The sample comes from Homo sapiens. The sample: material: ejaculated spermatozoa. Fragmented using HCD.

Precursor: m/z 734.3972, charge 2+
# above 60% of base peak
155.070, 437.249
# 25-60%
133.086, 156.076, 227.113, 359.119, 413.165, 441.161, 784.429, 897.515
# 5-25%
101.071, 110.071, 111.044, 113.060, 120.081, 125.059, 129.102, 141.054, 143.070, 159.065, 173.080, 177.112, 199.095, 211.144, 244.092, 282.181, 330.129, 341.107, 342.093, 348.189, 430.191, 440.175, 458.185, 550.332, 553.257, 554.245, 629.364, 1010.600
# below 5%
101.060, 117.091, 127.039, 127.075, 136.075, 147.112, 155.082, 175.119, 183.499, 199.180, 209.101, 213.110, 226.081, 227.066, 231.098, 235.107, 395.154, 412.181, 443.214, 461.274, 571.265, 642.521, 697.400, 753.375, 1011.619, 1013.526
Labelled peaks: y1 156.076, y2 227.113, y4 437.249, y5 550.332, y6 697.400, y7 784.429, y8 897.515, y9 1010.600, b2 244.092, b3 359.119, b4 458.185, b5 571.265, y2-H2O 209.101, b2-H2O 226.081, b2-NH3 227.066, b3-H2O 341.107, b3-NH3 342.093, b4-H2O 440.175, b4-NH3 441.161, b5-H2O 553.257, b5-NH3 554.245, b7-H2O 753.375, b9-H2O 1013.526, a1 101.071, a4 430.191, internal LP 211.144, internal SF 235.107, internal PLA 282.181, internal DDV 330.129, internal ISF 348.189, internal DDVL 443.214, internal LISF 461.274, H immonium 110.071, F immonium 120.081
Suggested sequence: QDDVLISFLPLAH (secure)
Modifications: none
Elemental formula: C68H106N16O20
Calculated monoisotopic mass: 1466.7769 Da
Precursor mass error: +2.0 ppm
Protein: Long-chain-fatty-acid--CoA ligase 6 (ACSL6, Q9UKU0)
Neutral mass: 1466.780 Da